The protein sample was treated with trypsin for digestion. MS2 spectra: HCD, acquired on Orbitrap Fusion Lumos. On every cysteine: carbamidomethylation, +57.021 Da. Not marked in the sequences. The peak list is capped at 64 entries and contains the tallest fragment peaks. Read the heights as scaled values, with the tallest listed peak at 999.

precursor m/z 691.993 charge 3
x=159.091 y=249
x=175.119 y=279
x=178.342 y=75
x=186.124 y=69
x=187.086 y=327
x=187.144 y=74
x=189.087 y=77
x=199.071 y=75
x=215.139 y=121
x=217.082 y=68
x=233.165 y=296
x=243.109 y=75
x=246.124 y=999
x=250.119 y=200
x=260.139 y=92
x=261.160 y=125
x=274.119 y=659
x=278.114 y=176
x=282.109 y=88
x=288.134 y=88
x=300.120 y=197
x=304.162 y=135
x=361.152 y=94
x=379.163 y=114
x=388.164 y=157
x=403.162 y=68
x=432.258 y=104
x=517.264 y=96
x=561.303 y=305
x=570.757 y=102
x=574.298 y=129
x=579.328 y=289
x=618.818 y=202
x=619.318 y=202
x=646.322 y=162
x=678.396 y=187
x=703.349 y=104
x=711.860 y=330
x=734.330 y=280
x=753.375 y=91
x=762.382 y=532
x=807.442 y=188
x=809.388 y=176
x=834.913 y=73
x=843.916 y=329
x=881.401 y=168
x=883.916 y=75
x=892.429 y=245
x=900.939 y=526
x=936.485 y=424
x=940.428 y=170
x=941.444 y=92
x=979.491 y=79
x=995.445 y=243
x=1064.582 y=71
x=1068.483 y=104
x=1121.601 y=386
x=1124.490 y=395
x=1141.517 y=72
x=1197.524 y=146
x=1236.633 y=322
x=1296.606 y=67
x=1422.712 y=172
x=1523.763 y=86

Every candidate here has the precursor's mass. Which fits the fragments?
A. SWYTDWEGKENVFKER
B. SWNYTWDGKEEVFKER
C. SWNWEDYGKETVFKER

B - SWNYTWDGKEEVFKER. For the b and y ions, the match counts are 7 for A, 20 for B and 9 for C.

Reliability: secure
Marked peaks:
| m/z | ion |
|---|---|
| 175.119 | y1 |
| 304.162 | y2 |
| 432.258 | y3 |
| 579.328 | y4 |
| 678.396 | y5 |
| 807.442 | y6 |
| 936.485 | y7 |
| 1064.582 | y8 |
| 1121.601 | y9 |
| 561.303 | y9²⁺ |
| 1236.633 | y10 |
| 618.818 | y10²⁺ |
| 1422.712 | y11 |
| 711.860 | y11²⁺ |
| 1523.763 | y12 |
| 762.382 | y12²⁺ |
| 843.916 | y13²⁺ |
| 900.939 | y14²⁺ |
| 274.119 | b2 |
| 388.164 | b3 |
| 703.349 | y11-NH3²⁺ |
| 753.375 | y12-H2O²⁺ |
| 834.913 | y13-H2O²⁺ |
| 892.429 | y14-NH3²⁺ |
| 246.124 | a2 |
| 186.124 | int. GK |
| 250.119 | int. NY-CO |
| 260.139 | int. TW-CO |
| 278.114 | int. NY |
| 288.134 | int. TW |
| 361.152 | int. NYT-H2O |
| 379.163 | int. NYT |
| 403.162 | int. TWD |
| 159.091 | W immonium |
| 619.318 | y10²⁺+i |